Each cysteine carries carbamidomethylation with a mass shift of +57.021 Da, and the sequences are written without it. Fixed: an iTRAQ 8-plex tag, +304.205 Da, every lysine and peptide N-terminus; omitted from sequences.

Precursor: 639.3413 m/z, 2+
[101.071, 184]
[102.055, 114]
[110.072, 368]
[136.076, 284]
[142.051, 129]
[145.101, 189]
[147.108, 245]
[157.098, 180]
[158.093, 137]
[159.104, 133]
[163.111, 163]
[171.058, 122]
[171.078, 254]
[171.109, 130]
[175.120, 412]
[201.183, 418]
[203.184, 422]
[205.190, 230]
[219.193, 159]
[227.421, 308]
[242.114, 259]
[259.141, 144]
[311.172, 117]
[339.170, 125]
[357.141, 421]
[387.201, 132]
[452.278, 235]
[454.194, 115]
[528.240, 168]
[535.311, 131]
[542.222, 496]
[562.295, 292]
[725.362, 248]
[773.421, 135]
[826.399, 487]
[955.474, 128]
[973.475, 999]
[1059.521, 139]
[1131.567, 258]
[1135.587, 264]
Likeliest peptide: FTYGTQTR
Probability: 99%
Modifications: only the fixed ones
Molecular formula: C50[13C]7H88N15[15N]O17
Calculated mass: 1276.6719 Da
Explained intensity: 29%
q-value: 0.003
Precursor neutral mass: 1276.668 Da
Residues the ladder does not order: T5-T7
Assignments: 175.120 [y1 +R], 562.295 [y5], 725.362 [y6 +Y], 826.399 [y7 +T], 452.278 [b1 +F], 773.421 [b4 +TYG], 158.093 [y1-NH3], 259.141 [y2-NH3], 387.201 [y3-NH3], 535.311 [b2-H2O], 101.071 [immonium Q], 136.076 [immonium Y]

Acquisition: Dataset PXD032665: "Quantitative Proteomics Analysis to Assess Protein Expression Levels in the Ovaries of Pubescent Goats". The sample was taken from Capra hircus. The enzyme used for digestion was trypsin. The mass spectrometer was Q Exactive HF.